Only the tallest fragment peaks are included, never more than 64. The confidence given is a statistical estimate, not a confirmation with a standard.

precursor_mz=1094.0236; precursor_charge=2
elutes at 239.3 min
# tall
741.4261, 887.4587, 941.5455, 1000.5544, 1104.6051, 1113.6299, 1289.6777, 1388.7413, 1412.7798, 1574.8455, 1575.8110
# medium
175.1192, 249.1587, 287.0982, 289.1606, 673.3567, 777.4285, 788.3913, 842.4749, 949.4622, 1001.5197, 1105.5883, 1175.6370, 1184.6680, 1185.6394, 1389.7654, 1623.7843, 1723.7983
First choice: NGDYYWVNAYVTPILEGGR, confident
Molecular formula: C101H143N25O30
Mass error: -4.9 ppm
Intensity explained: 54%
Bond coverage: 11 of 18
Organism: Pseudomonas putida
Neutral mass: 2186.033 Da
What each peak is: y1 at 175.1192, b3 at 287.0982, y3 at 289.1606, y7 at 741.4261, y8 at 842.4749, y9 at 941.5455, y10 at 1104.6051, y11 at 1175.6370, y12 at 1289.6777, y13 at 1388.7413, y14 at 1574.8455

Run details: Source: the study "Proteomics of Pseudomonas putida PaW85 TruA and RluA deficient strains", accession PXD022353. The sample was obtained from Pseudomonas putida KT2440. Recorded for this sample: strain: PaW85 (KT2440 isogenic); material: whole cells; genotype: truA deletion; medium: M9 glucose + casamino acids; time: mid-log phase. The protein sample was treated with trypsin for digestion. MS instrument: LTQ Orbitrap XL.